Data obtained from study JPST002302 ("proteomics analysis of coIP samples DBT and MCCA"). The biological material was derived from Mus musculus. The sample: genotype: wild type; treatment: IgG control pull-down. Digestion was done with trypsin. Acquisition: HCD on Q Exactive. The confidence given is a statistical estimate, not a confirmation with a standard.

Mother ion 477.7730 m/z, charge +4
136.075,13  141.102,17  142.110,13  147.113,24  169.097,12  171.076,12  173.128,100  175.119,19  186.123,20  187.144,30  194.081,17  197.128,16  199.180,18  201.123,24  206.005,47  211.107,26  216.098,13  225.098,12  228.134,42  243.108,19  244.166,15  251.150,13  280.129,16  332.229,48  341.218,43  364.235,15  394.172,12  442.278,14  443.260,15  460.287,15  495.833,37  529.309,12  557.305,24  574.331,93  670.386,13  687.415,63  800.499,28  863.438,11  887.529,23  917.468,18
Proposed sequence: VQLLHSQNTSLINQK(cam)K, probability 85%
Modified residues: carbamidomethylation on K15
Mass error: +2.1 ppm
Residues the ladder does not order: V1-Q2, L4-T9
Peak annotations: {"147.113": "y1", "173.128": "int. SL-28", "201.123": "int. SL", "211.107": "b2-17", "216.098": "int. SQ", "225.098": "int. HS", "228.134": "b2", "243.108": "int. QN", "251.150": "int. LH", "332.229": "y2", "341.218": "b3", "364.235": "int. LLH", "442.278": "y3-18", "443.260": "y3-17", "460.287": "y3", "557.305": "y4-17", "574.331": "y4", "670.386": "y5-17", "687.415": "y5", "800.499": "y6", "887.529": "y7"}